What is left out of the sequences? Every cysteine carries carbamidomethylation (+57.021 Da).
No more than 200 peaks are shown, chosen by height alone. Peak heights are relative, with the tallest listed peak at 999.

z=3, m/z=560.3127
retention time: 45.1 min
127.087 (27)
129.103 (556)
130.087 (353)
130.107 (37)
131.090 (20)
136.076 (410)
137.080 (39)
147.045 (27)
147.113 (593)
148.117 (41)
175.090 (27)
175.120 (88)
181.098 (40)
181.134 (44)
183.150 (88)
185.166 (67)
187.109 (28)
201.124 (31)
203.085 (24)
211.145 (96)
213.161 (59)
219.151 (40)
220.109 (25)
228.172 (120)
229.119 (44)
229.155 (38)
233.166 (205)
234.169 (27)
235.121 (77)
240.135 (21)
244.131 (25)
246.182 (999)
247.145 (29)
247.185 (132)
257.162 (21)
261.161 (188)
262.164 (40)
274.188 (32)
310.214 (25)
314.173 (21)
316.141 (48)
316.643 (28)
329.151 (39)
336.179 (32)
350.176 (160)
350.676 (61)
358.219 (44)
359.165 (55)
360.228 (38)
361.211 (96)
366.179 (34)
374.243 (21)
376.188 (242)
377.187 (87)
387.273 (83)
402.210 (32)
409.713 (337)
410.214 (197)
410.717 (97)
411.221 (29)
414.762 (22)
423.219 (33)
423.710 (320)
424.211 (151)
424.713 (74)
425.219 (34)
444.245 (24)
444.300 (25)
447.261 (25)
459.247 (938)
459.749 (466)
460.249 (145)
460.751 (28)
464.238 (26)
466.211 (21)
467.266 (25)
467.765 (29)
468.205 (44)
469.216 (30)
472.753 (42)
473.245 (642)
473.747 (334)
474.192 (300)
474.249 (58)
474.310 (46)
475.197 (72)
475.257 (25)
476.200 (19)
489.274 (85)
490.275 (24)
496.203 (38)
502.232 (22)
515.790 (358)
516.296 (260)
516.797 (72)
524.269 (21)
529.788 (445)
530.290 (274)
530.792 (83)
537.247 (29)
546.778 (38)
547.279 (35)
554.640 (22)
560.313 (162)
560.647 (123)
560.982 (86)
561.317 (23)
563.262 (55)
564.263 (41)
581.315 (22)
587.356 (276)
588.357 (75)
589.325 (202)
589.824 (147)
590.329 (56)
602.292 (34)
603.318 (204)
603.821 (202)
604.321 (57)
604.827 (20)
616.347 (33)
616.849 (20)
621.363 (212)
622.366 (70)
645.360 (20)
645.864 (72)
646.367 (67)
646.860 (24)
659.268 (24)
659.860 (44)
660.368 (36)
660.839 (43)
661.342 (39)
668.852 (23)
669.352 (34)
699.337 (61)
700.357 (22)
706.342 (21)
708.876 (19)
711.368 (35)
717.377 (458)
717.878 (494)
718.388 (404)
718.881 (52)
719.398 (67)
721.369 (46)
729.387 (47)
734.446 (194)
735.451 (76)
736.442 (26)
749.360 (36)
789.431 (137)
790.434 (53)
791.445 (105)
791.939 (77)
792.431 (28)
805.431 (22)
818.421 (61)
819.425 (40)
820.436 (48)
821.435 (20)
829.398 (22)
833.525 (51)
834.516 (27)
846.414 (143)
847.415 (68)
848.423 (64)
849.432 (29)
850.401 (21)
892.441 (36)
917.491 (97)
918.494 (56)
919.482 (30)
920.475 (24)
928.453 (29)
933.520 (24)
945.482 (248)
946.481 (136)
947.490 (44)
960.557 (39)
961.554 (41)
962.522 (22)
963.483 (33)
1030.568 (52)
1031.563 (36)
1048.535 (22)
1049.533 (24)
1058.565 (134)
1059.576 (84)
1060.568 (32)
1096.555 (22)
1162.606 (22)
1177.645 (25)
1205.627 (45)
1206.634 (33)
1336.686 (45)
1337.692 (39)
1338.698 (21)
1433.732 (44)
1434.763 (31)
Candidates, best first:
  FIP[+15.9949]RENGVYLIDVK, probability 0.35
Neutral mass: 1677.916 Da
Ions assigned:
m/z 129.103: y1-H2O
m/z 130.087: y1-NH3
m/z 130.107: y1-H2O+i
m/z 131.090: y1-NH3+i
m/z 136.076: imm(Y)
m/z 137.080: imm(Y)+i
m/z 147.113: y1
m/z 148.117: y1+i
m/z 228.172: y2-H2O
m/z 229.155: y2-NH3
m/z 233.166: a2
m/z 234.169: a2+i
m/z 246.182: y2
m/z 247.185: y2+i
m/z 261.161: b2
m/z 262.164: b2+i
m/z 361.211: y3
m/z 546.778: b9²⁺
m/z 547.279: b9²⁺+i
m/z 554.640: parent-NH3³⁺
m/z 560.313: parent³⁺
m/z 560.647: parent³⁺+i
m/z 560.982: parent³⁺+2i
m/z 561.317: parent³⁺+3i
m/z 603.318: b10²⁺
m/z 603.821: b10²⁺+i
m/z 604.321: b10²⁺+2i
m/z 604.827: b10²⁺+3i
m/z 659.860: b11²⁺
m/z 660.368: b11²⁺+i
m/z 708.876: b12-NH3²⁺
m/z 717.377: b12²⁺
m/z 717.878: b12²⁺+i
m/z 1177.645: a10
m/z 1205.627: b10
m/z 1206.634: b10+i
m/z 1433.732: b12

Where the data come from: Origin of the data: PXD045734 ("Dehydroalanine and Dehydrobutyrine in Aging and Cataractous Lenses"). The biological material was derived from Homo sapiens. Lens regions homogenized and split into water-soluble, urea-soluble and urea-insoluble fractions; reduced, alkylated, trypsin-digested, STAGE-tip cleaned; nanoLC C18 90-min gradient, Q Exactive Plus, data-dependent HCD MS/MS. Sample details: material: lens fiber cells; extract: urea-insoluble fraction; lens region: outer nucleus. Proteins were cut into peptides with trypsin. Frag. method: HCD.